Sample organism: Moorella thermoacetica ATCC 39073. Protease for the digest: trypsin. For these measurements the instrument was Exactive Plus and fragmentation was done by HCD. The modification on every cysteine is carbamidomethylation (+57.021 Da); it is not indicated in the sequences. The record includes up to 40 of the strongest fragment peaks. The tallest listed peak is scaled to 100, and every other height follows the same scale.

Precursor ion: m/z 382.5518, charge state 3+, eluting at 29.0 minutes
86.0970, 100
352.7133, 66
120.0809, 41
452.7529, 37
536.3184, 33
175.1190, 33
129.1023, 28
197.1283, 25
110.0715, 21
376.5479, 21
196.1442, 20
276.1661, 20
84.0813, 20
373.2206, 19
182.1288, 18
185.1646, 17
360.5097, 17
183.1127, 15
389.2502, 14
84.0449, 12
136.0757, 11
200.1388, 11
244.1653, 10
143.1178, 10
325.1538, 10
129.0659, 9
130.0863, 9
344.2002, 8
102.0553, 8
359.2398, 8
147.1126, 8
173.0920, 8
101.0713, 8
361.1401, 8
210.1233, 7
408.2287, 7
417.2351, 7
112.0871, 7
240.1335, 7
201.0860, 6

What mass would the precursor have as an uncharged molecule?
From (m/z − 1.00728) × 3 we get 1144.634 Da.

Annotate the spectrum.
- 86.10: Imm-L/I
- 352.71: y5(2+)
- 452.75: y7(2+)
- 175.12: y1
- 376.55: parent-H2O(3+)
- 84.04: Imm-E-H2O
- 136.08: Imm-Y
- 344.20: y5-NH3(2+)
- 102.06: Imm-E
- 173.09: int AE-CO
- 101.07: a1
- 408.23: y6-H2O(2+)
- 417.24: y6(2+)
- 112.09: Imm-R-NH3
- 201.09: int AE

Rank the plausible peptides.
QIAEPYIRR (near certain)

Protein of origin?
Uridylate kinase (pyrH, Q2RJP1), residues 109 to 117.

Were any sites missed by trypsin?
n = 1; after R8.

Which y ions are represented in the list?
y1, y5, y6 and y7.